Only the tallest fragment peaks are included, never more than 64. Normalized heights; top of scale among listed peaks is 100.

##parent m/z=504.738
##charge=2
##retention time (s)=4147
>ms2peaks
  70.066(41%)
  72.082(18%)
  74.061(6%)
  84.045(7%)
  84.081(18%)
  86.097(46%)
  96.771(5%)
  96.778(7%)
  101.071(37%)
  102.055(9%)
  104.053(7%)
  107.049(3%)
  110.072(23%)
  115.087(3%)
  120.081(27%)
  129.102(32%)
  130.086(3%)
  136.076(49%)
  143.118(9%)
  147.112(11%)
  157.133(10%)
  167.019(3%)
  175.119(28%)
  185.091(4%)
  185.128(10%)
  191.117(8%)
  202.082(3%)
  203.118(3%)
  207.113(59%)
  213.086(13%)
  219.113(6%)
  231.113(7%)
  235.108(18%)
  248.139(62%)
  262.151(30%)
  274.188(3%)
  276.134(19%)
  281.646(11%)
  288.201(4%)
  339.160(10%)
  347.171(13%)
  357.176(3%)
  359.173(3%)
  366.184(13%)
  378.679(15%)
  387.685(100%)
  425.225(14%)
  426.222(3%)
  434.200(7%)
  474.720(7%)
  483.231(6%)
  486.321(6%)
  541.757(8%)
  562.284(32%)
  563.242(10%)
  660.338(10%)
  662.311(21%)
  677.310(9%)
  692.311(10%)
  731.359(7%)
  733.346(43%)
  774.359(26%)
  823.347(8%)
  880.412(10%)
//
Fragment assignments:
| m/z | ion |
|---|---|
| 175.119 | y1 |
| 262.151 | y2 |
| 434.200 | y4 |
| 563.242 | y5 |
| 662.311 | y6 |
| 733.346 | y7 |
| 880.412 | y8 |
| 276.134 | b2 |
| 347.171 | b3 |
| 101.071 | a1 |
| 248.139 | a2 |
| 357.176 | internal AVEG |
| 72.082 | V immonium |
| 84.045 | E-H2O immonium |
| 102.055 | E immonium |
| 120.081 | F immonium |
What it could be:
* [Carbamidomethyl]-AFAVEGDSR, probability 0.85
* something else, probability 0.15
Formula: C42H65N13O16
Calculated monoisotopic mass: 1007.4672 Da
Explained intensity: 33%
Bonds covered: 7 of 8
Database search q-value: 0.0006
Neutral mass: 1007.461 Da

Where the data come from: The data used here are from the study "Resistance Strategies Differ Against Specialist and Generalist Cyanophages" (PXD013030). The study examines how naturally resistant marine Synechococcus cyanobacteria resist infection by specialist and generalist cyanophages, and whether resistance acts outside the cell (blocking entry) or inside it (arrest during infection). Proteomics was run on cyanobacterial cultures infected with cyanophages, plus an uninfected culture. Sample conditions: organism: Synechococcus; treatment: cyanophage infection. Peptides were generated by digestion with trypsin. Measured on Q Exactive (HCD).